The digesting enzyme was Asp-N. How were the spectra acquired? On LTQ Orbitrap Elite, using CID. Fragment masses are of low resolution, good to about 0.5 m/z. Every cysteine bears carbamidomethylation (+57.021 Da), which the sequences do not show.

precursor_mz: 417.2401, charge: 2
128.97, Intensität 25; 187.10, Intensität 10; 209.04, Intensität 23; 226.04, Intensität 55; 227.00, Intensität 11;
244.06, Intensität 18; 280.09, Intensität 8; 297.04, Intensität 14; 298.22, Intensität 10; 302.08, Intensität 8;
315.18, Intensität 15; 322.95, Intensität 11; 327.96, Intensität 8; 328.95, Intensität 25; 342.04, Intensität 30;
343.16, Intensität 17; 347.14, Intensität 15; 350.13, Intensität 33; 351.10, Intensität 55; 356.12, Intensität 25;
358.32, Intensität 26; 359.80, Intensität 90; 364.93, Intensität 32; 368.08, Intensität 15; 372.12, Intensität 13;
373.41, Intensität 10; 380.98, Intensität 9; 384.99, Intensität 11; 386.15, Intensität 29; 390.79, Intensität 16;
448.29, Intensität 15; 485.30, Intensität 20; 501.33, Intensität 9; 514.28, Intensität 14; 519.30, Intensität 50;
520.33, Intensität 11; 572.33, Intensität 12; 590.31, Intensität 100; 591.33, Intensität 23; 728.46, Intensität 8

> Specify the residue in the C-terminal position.
Serine [S].

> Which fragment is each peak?
- 448.29: y4
- 519.30: y5 +A
- 590.31: y6 +A
- 359.80: y7^2+ +K
- 244.06: b2 +DK
- 315.18: b3 +A
- 386.15: b4 +A
- 514.28: b5 +K
- 728.46: b7 +TL
- 364.93: b7^2+
- 302.08: y3-H2O
- 501.33: y5-H2O
- 572.33: y6-H2O
- 226.04: b2-H2O
- 368.08: b4-H2O
- 520.33: y5 13C
- 591.33: y6 13C

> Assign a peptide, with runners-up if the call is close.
{"DKAAKTLS": 0.99}

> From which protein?
Heat shock protein 104 (hsp104, O94641), residues 8 to 15.

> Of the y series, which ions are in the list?
y4, y5, y6 and y7.

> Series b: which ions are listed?
b2, b3, b4, b5 and b7.